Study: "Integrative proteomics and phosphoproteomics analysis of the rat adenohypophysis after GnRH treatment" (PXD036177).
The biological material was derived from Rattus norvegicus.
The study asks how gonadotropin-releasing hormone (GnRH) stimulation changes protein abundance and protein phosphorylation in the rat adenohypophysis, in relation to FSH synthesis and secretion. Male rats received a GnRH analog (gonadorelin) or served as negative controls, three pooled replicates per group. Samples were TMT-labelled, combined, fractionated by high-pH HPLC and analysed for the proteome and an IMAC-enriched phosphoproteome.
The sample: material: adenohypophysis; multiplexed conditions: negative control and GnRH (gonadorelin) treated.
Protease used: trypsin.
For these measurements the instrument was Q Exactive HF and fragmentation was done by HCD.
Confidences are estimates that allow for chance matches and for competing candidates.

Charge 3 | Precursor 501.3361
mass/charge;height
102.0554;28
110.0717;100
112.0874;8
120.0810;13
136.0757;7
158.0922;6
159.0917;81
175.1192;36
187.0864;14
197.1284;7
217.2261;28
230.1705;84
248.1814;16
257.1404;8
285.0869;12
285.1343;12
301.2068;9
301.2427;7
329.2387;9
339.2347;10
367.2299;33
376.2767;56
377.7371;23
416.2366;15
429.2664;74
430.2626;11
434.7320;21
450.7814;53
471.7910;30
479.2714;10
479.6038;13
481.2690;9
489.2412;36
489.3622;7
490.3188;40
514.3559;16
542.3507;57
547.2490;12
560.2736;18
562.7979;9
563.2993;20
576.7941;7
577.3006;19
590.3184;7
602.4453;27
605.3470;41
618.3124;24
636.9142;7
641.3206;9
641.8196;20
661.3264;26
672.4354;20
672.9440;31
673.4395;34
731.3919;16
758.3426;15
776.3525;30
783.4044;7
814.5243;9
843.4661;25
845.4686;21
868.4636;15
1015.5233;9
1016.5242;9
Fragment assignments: 376.28: y(1)+ +K(+229.16), 489.36: y(2)+ +L, 602.45: y(3)+ +I, 814.52: y(5)+ +PD, 450.78: b(4)++, 230.17: intact tag
Putative peptide: (+229.16)-TK(+229.16)PDILK(+229.16)
Probability: 0.90
Modifications: a TMT 6/10/11-plex tag on the N-terminus, a TMT 6/10/11-plex tag on K2 and a TMT 6/10/11-plex tag on K7
Calculated monoisotopic mass: 1500.9848 Da
Explained intensity: 16%
Cleavages seen: 4 of 6